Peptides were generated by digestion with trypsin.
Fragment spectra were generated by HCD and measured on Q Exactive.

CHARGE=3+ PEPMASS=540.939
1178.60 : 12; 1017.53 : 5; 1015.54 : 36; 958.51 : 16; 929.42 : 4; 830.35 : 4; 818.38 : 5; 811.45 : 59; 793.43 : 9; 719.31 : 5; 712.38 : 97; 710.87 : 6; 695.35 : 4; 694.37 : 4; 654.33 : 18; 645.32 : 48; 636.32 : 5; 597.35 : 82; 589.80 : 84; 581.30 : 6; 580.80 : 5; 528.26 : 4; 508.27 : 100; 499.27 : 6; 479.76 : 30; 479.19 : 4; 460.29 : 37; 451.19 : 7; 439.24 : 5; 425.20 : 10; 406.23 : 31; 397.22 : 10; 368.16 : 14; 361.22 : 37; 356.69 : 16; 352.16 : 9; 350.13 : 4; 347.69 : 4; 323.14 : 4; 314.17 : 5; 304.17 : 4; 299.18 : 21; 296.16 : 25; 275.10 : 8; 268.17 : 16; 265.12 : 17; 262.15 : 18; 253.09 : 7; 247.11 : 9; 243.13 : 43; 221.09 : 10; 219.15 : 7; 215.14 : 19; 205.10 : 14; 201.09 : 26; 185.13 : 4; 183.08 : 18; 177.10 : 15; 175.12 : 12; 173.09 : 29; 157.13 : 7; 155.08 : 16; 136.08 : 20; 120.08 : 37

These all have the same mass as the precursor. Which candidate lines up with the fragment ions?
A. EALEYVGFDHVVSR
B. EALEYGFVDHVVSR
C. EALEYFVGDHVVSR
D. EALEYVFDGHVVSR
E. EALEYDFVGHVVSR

B, EALEYGFVDHVVSR. The b and y ion matches total 16 for A, 20 for B, 16 for C, 14 for D and 14 for E.

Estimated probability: 99%
Marked peaks:
y9++	508.27
y6+	712.38
y10++	589.80
y5+	597.35
y7+	811.45
y11-H2O++	645.32
internal-LE	243.13
immonium F	120.08
y4+	460.29
y3+	361.22
y9+	1015.54
y7++	406.23
y8++	479.76
a2+	173.09
b2+	201.09
b3-H2O+	296.16
y5++	299.18
immonium Y	136.08
internal-LE-CO	215.14
y11++	654.33
y2+	262.15
b2-H2O+	183.08
y6++	356.69
y8+	958.51
internal-GF-CO	177.10
internal-GF	205.10
internal-YGF	368.16
y10+	1178.60
y1+	175.12
b4-H2O+	425.20
internal-YG	221.09
y7-H2O++	397.22
y7-H2O+	793.43
internal-VDH	352.16
internal-AL-CO	157.13
internal-DH	253.09
y12++	710.87
y10-H2O++ iso1	581.30
y9-H2O++	499.27
b3+	314.17
y10-H2O++	580.80
internal-GFV	304.17
y6-H2O++	347.69
y6-H2O+	694.37
internal-EYG	350.13
y6-NH3+	695.35
internal-AL	185.13